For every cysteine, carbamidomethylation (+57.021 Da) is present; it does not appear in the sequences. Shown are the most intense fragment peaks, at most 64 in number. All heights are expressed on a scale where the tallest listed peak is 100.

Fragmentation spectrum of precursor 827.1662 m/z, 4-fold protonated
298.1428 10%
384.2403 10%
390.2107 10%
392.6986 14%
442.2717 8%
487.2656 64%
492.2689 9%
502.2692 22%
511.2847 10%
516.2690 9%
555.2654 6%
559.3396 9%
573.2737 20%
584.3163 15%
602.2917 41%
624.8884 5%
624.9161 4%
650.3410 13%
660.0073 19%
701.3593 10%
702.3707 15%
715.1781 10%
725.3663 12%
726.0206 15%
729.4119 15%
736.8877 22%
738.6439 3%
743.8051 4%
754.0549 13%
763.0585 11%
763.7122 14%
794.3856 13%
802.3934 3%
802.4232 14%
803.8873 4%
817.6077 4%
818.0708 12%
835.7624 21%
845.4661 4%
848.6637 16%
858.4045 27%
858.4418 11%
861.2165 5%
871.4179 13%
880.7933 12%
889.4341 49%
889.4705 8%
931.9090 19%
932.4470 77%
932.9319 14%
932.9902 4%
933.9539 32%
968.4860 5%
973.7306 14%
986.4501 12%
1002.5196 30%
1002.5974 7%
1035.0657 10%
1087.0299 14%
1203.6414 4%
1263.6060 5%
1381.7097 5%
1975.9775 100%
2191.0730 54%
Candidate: not identified
Observed mass: 3304.636 Da

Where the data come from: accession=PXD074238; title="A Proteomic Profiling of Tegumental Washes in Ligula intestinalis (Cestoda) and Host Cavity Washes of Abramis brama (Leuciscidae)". The peptides result from digestion with trypsin. The mass spectrometer was timsTOF Pro.